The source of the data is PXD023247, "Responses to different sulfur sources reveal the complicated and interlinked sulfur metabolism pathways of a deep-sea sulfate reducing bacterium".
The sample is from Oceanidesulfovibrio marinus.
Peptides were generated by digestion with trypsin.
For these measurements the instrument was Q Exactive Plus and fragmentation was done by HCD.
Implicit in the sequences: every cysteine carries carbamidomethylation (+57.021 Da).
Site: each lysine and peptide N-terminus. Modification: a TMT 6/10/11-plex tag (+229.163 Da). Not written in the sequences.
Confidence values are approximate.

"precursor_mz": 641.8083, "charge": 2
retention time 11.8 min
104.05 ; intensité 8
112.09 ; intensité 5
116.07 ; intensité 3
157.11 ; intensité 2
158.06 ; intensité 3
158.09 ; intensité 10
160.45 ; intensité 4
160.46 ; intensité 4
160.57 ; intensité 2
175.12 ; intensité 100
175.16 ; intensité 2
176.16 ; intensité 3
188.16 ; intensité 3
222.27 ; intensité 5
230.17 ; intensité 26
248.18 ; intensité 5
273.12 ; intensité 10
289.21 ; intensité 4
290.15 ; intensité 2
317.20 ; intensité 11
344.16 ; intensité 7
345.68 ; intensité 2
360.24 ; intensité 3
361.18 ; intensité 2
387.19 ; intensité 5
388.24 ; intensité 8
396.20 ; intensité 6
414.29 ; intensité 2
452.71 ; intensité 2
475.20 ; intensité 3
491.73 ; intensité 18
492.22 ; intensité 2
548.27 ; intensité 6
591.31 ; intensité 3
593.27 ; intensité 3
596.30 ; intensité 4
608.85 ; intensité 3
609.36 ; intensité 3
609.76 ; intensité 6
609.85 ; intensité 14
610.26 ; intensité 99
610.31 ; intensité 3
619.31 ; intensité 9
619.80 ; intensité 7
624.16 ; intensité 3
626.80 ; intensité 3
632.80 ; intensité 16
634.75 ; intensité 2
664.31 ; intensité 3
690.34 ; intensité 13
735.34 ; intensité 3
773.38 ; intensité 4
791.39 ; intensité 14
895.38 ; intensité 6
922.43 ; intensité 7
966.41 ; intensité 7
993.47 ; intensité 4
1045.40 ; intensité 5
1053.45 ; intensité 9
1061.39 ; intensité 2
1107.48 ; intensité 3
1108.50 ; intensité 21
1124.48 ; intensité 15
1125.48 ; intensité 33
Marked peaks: 175.12 -> y(1)+ +R, 290.15 -> y(2)+ +D, 361.18 -> y(3)+ +A, 492.22 -> y(4)+ +M, 593.27 -> y(5)+ +T, 664.31 -> y(6)+ +A, 735.34 -> y(7)+ +A, 895.38 -> y(8)+ +C, 966.41 -> y(9)+ +A, 317.20 -> b(1)+ +S, 388.24 -> b(2)+ +A, 548.27 -> b(3)+ +C, 619.31 -> b(4)+ +A, 690.34 -> b(5)+ +A, 791.39 -> b(6)+ +T, 922.43 -> b(7)+ +M, 993.47 -> b(8)+ +A, 1108.50 -> b(9)+ +D, 157.11 -> y(1)-H2O+, 158.09 -> y(1)-NH3+, 273.12 -> y(2)-NH3+, 344.16 -> y(3)-NH3+, 475.20 -> y(4)-NH3+, 773.38 -> b(6)-H2O+, 289.21 -> a(1)+, 360.24 -> a(2)+, 591.31 -> a(4)+, 632.80 -> prec-H2O++, 104.05 -> imm M, 112.09 -> imm R-NH3, 230.17 -> cleaved tag
Interpretation: SACAATMADR (prob. 99%)
Modified residues: only the fixed ones
Molecular formula: C47[13C]4H88N15[15N]O18S2
Protein match: Phage shock protein PspA (pspA, A0ABX6NHK4)
Protein's organism: Oceanidesulfovibrio marinus
Precursor neutral mass: 1281.602 Da
Residues the ladder does not order: none